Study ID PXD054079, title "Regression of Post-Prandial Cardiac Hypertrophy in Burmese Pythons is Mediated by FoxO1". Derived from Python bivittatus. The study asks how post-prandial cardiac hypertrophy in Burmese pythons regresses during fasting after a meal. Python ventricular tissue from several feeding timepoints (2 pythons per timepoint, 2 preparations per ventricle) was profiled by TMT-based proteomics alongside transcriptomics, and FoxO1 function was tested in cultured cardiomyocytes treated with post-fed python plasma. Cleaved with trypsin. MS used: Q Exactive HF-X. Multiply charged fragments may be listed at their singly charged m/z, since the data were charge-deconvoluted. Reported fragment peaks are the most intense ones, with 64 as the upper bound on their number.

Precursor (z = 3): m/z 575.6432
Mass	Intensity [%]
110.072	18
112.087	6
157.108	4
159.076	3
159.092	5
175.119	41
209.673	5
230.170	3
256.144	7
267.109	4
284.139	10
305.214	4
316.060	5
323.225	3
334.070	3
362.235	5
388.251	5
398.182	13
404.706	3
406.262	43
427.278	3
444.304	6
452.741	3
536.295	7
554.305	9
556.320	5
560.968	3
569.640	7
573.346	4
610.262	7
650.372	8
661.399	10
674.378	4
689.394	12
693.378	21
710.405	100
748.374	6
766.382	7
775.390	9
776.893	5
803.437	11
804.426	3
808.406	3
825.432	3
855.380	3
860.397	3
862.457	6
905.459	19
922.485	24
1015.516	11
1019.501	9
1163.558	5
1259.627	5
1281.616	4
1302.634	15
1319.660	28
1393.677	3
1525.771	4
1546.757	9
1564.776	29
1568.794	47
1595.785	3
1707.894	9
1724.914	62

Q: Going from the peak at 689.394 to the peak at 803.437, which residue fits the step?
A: The spacing of 114.043 matches asparagine (N), whose residue mass is 114.043.

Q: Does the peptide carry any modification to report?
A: Yes, the peptide bears a TMTpro tag on the N-terminus.

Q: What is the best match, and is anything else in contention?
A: [+304.2071]-TPWNPDHEIRR
Estimated confidence: 99%
Runners-up: none in contention

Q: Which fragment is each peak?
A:
  110.072 Imm-H
  112.087 Imm-R-NH3
  157.108 y1-H2O
  159.092 Imm-W
  175.119 y1
  256.144 internal-PW-CO
  267.109 internal-HE
  284.139 internal-PW
  305.214 whole tag
  398.182 internal-PWN
  404.706 y6-NH3^2+
  406.262 b1
  427.278 y3-NH3
  444.304 y3
  452.741 y7-H2O^2+
  536.295 internal-HEIR
  556.320 y4-NH3
  569.640 parent-H2O^3+
  573.346 y4
  610.262 internal-PWNPD
  661.399 a3
  689.394 b3
  693.378 y5-NH3
  710.405 y5
  748.374 internal-PDHEIR
  803.437 b4
  808.406 y6-NH3
  825.432 y6
  905.459 y7-NH3
  922.485 y7
  1015.516 b6
  1019.501 y8-NH3
  1281.616 b8
  1302.634 y10-NH3
  1319.660 y10
  1724.914 parent